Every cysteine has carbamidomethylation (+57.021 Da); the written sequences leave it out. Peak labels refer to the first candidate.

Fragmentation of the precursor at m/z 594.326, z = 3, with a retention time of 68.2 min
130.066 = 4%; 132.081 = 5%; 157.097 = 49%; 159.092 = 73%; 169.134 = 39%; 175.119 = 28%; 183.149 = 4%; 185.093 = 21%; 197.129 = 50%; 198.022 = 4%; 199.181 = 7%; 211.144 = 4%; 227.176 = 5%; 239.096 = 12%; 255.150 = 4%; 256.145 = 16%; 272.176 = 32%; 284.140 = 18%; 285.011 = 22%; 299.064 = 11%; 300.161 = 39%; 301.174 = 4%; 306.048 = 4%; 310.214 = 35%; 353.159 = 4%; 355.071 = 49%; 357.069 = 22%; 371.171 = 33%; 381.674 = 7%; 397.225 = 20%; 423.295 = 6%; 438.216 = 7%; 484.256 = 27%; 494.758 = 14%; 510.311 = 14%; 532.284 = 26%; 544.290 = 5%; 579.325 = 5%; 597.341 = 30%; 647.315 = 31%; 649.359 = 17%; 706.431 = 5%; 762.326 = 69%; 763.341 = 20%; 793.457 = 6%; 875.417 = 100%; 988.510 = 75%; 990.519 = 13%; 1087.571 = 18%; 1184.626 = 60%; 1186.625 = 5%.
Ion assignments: 175.119 [y1], 532.284 [y4], 647.315 [y5], 762.326 [y6], 381.674 [y6++], 875.417 [y7], 438.216 [y7++], 988.510 [y8], 494.758 [y8++], 1087.571 [y9], 544.290 [y9++], 1184.626 [y10], 649.359 [y11++], 185.093 [b2], 371.171 [b3], 484.256 [b4], 597.341 [b5], 793.457 [b7], 353.159 [b3-H2O], 579.325 [b5-H2O], 157.097 [a2], 169.134 [PV-CO internal], 183.149 [LP-CO internal], 197.129 [PV internal], 199.181 [LL-CO internal], 211.144 [LP internal], 227.176 [LL internal], 256.145 [PW-CO internal], 284.140 [PW internal], 310.214 [LPV internal], 397.225 [PWL internal], 423.295 [LLPV internal], 510.311 [PWLL internal], 706.431 [PWLLPV internal], 159.092 [immonium W]
Sequence: SPWLLPVIIDDNKDR
Probability: 99%
Not ruled out: none
PTMs: none | Molecular formula: C81H129N21O24 | Matched intensity: 79% | Backbone bonds with an ion: 11 of 14 | From protein: tRNA-2-methylthio-N(6)-dimethylallyladenosine synthase (miaB, Q57AB1) | Residues: 430-444 | Observed mass: 1779.956 Da | Order not fixed by the main ion series: S1-P2, N12-D14

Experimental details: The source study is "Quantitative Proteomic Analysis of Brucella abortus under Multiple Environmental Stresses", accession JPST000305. Sample: Brucella abortus. Sample conditions: strain: 104-M; material: cells. Proteins were digested with trypsin. The instrument in this experiment was Q Exactive.